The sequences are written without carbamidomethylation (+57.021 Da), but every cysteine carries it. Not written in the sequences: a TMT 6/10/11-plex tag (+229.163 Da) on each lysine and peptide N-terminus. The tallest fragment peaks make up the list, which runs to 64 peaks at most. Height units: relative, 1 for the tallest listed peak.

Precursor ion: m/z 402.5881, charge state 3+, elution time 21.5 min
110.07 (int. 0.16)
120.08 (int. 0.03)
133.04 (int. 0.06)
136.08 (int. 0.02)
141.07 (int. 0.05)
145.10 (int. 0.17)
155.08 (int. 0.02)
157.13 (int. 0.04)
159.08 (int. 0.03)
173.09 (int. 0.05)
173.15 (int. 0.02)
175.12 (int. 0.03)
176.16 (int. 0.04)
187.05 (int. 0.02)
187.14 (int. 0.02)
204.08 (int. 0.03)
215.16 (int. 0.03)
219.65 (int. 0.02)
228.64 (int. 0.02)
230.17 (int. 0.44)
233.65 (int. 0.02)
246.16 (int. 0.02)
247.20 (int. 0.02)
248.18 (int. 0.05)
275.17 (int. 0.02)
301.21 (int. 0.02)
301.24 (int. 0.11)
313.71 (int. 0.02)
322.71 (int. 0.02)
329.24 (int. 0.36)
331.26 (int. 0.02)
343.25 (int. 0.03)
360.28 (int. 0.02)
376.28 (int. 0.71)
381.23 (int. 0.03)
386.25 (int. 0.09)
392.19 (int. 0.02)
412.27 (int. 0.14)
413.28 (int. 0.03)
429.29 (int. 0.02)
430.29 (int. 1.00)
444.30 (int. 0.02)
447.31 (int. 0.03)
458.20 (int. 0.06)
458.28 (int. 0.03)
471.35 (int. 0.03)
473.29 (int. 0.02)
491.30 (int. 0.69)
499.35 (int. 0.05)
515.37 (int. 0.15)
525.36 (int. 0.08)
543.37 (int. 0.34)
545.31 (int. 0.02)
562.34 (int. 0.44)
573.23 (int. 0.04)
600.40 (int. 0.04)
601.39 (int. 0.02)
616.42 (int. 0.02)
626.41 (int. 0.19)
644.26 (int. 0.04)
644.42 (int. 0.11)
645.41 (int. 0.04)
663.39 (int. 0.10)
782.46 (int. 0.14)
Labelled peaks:
- y1, 376.28
- y2, 491.30
- y2 2+, 246.16
- y3, 562.34
- y4, 663.39
- b1, 329.24
- b2, 430.29
- b3, 543.37
- b4, 644.42
- y2-H2O, 473.29
- b2-H2O, 412.27
- b3-H2O, 525.36
- b4-H2O, 626.41
- a1, 301.24
- a3, 515.37
- a4, 616.42
- TA-CO internal, 145.10
- TA-H2O internal, 155.08
- TA internal, 173.09
- cleaved tag, 230.17
ID: VTITADK - 98%
PTMs: only the fixed ones | Theoretical neutral mass: 1204.7433 Da | Intensity explained: 77% | Bond coverage: 6 of 6 | Measured neutral mass: 1204.742 Da

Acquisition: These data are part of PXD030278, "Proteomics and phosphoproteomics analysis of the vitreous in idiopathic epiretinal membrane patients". Sample origin: Homo sapiens. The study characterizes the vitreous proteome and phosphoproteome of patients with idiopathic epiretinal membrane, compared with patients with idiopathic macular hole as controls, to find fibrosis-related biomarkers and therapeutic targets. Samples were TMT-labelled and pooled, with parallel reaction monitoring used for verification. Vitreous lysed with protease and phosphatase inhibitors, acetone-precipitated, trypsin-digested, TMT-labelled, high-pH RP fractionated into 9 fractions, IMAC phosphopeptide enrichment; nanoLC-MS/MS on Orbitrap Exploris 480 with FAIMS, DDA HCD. Recorded for this sample: material: vitreous humor. Protease used: trypsin. Fragment spectra were generated by HCD and measured on Orbitrap Exploris 480.